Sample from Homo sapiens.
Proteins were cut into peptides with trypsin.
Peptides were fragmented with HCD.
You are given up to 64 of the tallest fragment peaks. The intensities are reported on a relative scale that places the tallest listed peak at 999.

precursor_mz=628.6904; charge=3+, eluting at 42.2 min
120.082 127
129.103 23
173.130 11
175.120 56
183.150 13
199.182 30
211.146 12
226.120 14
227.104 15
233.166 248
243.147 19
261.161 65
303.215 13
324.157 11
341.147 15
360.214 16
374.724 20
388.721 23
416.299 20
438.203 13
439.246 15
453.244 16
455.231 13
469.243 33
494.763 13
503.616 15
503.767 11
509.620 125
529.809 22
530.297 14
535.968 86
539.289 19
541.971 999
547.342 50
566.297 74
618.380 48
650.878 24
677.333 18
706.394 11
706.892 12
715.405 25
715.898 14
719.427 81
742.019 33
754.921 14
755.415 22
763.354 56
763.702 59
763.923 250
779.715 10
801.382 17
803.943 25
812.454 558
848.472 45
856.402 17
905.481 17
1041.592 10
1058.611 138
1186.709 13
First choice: FLPPENKPLETAMLKR - 99%
Modifications: none; Chemical formula: C86H142N22O23S; Theoretical neutral mass: 1883.0339 Da; Precursor mass error: +8.2 ppm; Share of listed intensity explained: 85%; Cleavages seen: 13 of 15; From protein: Breast cancer anti-estrogen resistance protein 3 (BCAR3, O75815); Residues: 524-539; Neutral mass: 1883.049 Da
Annotated peaks:
120.082 127 imm(F)
129.103 23 ?
173.130 11 ?
175.120 56 y1
183.150 13 internal LP-CO
199.182 30 ?
211.146 12 internal LP
226.120 14 ?
227.104 15 internal PE
233.166 248 a2
243.147 19 internal NK
261.161 65 b2
303.215 13 y2
324.157 11 internal PPE
341.147 15 internal PEN
360.214 16 y6^2
374.724 20 ?
388.721 23 ?
416.299 20 y3
438.203 13 internal PPEN
439.246 15 ?
453.244 16 ?
455.231 13 ?
469.243 33 internal PENK
494.763 13 ?
503.616 15 ?
503.767 11 ?
509.620 125 y13^3
529.809 22 y9^2
530.297 14 ?
535.968 86 ?
539.289 19 ?
541.971 999 y14^3
547.342 50 y4
566.297 74 b5-H2O
618.380 48 y5
650.878 24 y11^2
677.333 18 ?
706.394 11 y12-H2O^2
706.892 12 y12-NH3^2
715.405 25 y12^2
715.898 14 ?
719.427 81 y6
742.019 33 ?
754.921 14 y13-H2O^2
755.415 22 y13-NH3^2
763.354 56 ?
763.702 59 ?
763.923 250 y13^2
779.715 10 ?
801.382 17 ?
803.943 25 y14-NH3^2
812.454 558 y14^2
848.472 45 y7
856.402 17 ?
905.481 17 ?
1041.592 10 y9-NH3
1058.611 138 y9
1186.709 13 y10